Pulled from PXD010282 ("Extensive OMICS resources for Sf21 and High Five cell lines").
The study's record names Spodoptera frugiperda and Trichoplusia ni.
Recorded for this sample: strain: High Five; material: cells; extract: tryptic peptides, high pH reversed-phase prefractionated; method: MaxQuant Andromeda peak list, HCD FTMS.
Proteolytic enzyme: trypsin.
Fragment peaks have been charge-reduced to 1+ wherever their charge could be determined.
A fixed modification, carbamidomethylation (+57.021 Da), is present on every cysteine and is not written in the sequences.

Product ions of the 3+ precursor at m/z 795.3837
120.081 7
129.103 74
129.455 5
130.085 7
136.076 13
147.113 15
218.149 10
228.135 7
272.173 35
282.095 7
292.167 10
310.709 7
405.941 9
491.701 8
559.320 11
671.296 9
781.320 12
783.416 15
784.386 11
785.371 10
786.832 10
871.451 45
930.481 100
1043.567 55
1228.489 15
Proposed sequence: YKDDMQM(+15.99)VSNIIFSHNQVAK [85%]
Mass error: -0.3 ppm
Matched intensity: 71%
Bond coverage: 9 of 19
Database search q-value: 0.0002
Protein match: Acetyl-CoA carboxylase isoform X1 (LOC113498903, A0A7E5W2N9)
Residues: 1045-1064
Organism: Trichoplusia ni
Fragment ions:
mz,ion
147.113,y1
218.149,y2
559.320,y5
783.416,y7
930.481,y8
1043.567,y9
292.167,b2
781.320,b6
1228.489,b10
671.296,b11²⁺
129.103,y1-H2O
130.085,y1-NH3
228.135,internal-NI
120.081,Imm-F
136.076,Imm-Y